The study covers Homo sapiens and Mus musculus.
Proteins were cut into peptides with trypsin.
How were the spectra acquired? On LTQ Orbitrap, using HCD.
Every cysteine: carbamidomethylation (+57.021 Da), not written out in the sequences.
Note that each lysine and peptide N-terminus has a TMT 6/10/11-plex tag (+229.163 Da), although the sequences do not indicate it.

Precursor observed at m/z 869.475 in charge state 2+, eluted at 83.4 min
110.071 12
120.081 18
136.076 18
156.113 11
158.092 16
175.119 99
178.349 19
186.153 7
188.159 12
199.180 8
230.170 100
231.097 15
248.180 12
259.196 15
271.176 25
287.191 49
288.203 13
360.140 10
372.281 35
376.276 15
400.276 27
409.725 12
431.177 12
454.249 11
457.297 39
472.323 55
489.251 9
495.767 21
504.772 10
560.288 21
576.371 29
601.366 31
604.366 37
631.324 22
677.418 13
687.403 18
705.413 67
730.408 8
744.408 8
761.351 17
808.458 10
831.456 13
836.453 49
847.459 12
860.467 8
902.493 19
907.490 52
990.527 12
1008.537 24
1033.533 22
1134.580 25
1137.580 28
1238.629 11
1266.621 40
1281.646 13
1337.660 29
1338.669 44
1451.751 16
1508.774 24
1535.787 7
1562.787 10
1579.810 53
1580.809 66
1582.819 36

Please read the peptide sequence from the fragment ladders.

Precursor neutral mass is 1736.935 Da (m/z 869.475, charge state 2+).

With water plus a proton (19.018) as the starting point, the y ladder from the C-terminus reads:
y1 175.119: +156.101 = R
y2 288.203: +113.084 = L/I
y4 472.323: +184.120 = a mass that would fit A + L/I
y5 601.366: +129.043 = E
y6 730.408: +129.042 = E
y7 831.456: +101.048 = T
y8 902.493: +71.037 = A
y9 1033.533: +131.040 = M
y10 1134.580: +101.047 = T
y11 1281.646: +147.066 = F
y12 1338.669: +57.023 = G
y13 1451.751: +113.082 = L/I
What remains between the final y ion and the whole peptide (MH+)? 286.19 = G with the terminal +229.16

Beginning at a proton (1.007), read the b ions from the N-terminus:
b1 287.191: +286.184 = G with the terminal +229.16
b2 400.276: +113.085 = L/I
b3 457.297: +57.021 = G
b4 604.366: +147.069 = F
b5 705.413: +101.047 = T
b6 836.453: +131.040 = M
b7 907.490: +71.037 = A
b8 1008.537: +101.047 = T
b9 1137.580: +129.043 = E
b10 1266.621: +129.041 = E
b11 1337.660: +71.039 = A
The gap from the last b ion to the whole peptide (MH+, less water) is 382.27, which corresponds to an open gap

The complement of y 288.203 lies 113.09 from b 1337.660: L/I

Answer: the peptide is GLGFTMATEEAIIR, with calculated mass 1736.933 Da. Telling L from I takes more than these masses.

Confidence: 0.99
Explained peaks:
- 120.081: immonium F
- 158.092: y_1-NH3
- 175.119: y_1
- 230.170: cleaved tag
- 231.097: internal-TE
- 259.196: a_1
- 271.176: y_2-NH3
- 287.191: b_1
- 288.203: y_2
- 360.140: internal-TEE
- 372.281: a_2
- 400.276: b_2
- 431.177: internal-ATEE
- 457.297: b_3
- 472.323: y_4
- 576.371: a_4
- 601.366: y_5
- 604.366: b_4
- 677.418: a_5
- 687.403: b_5-H2O
- 705.413: b_5
- 730.408: y_6
- 808.458: a_6
- 831.456: y_7
- 836.453: b_6
- 860.467: p-H2O(2+)
- 902.493: y_8
- 907.490: b_7
- 990.527: b_8-H2O
- 1008.537: b_8
- 1033.533: y_9
- 1134.580: y_10
- 1137.580: b_9
- 1238.629: a_10
- 1266.621: b_10
- 1281.646: y_11
- 1337.660: b_11
- 1338.669: y_12
- 1451.751: y_13